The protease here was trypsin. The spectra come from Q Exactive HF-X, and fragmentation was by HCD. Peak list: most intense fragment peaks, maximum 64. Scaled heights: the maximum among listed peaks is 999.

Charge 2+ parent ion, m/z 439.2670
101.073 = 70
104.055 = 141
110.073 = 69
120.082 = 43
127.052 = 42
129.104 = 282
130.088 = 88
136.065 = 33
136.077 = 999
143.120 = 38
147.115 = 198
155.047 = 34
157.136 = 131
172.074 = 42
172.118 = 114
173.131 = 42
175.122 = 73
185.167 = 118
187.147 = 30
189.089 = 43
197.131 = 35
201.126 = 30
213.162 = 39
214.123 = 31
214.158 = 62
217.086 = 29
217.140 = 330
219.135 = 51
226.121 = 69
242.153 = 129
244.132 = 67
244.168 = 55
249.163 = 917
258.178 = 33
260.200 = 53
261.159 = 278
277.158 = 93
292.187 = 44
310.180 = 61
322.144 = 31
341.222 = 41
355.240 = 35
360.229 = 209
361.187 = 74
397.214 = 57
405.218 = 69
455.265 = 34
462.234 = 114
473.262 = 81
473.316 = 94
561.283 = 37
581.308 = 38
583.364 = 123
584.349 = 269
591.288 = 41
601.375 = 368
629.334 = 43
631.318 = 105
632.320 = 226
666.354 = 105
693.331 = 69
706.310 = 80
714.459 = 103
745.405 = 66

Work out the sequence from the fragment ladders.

For the precursor at m/z 439.2670 in charge state 2+, the neutral mass is 876.519 Da.

y series, read from the C-terminus, beginning at water plus a proton (19.018):
y1 147.115: +128.097 = K
y2 261.159: +114.044 = N
y3 360.229: +99.070 = V
y4 473.316: +113.087 = L/I
y5 601.375: +128.059 = Q
y6 714.459: +113.084 = L/I
Last y ion to whole peptide (MH+): 163.07 = Y

b ladder from the N-terminus, baseline proton = 1.007:
b2 277.158: +276.151 = a gap, perhaps L/I + Y
b3 405.218: +128.060 = Q

The peptide matched here is YIQIVNK; its mass is calculated as 876.507 Da. Note that the steps do not separate L from I.

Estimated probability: 0.99
Annotation:
136.077  Imm-Y
249.163  a2
601.375  y5
129.104  y1-18
261.159  y2
584.349  y5-17
360.229  y3
147.115  y1
242.153  int(IQ)
185.167  int(IV-28)
714.459  y6
473.316  y4
277.158  b2
130.088  y1-17
101.073  Imm-Q
405.218  b3
244.132  y2-17
214.158  int(IQ-28)
341.222  int(QIV)
213.162  int(IV)
355.240  int(IQI)
455.265  int(QIVN)
214.123  int(VN)